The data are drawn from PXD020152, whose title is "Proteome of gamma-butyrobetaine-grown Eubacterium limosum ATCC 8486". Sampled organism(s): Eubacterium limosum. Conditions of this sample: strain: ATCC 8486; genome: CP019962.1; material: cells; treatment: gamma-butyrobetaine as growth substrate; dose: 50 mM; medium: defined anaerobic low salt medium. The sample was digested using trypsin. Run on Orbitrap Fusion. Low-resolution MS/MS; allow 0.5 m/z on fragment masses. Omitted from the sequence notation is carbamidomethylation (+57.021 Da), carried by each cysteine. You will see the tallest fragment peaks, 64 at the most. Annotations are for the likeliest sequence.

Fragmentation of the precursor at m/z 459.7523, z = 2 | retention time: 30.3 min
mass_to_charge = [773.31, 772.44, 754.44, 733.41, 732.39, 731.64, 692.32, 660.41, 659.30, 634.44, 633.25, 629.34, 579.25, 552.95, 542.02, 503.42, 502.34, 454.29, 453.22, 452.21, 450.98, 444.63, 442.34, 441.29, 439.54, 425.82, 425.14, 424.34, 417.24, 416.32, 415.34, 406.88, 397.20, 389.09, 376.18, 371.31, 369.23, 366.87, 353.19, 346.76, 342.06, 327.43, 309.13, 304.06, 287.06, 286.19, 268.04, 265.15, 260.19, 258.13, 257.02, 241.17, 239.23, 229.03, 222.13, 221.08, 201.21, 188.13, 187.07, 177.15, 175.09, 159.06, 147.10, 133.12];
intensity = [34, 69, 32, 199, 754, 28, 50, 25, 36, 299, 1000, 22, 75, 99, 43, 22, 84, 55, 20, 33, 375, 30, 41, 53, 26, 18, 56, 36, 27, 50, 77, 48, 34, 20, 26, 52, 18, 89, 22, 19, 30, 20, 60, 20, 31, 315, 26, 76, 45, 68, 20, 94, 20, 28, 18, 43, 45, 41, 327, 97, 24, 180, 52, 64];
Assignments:
147.10 → y1 +K
260.19 → y2 +I
502.34 → y4 +EL
633.25 → y5 +M
732.39 → y6 +V
366.87 → y6++
187.07 → b2 +DA
286.19 → b3 +V
659.30 → b6 +MEL
772.44 → b7 +I
268.04 → b3-H2O
754.44 → b7-H2O
159.06 → a2
258.13 → a3
450.98 → precursor-H2O++
503.42 → y4 13C
634.44 → y5 13C
733.41 → y6 13C
773.31 → b7 13C
Assignment: DAVMELIK (almost certain, 98%)
Modified residues: none | Theoretical neutral mass: 917.4892 Da | Precursor mass error: +0.9 ppm | Bond coverage: 5 of 7 | Measured neutral mass: 917.490 Da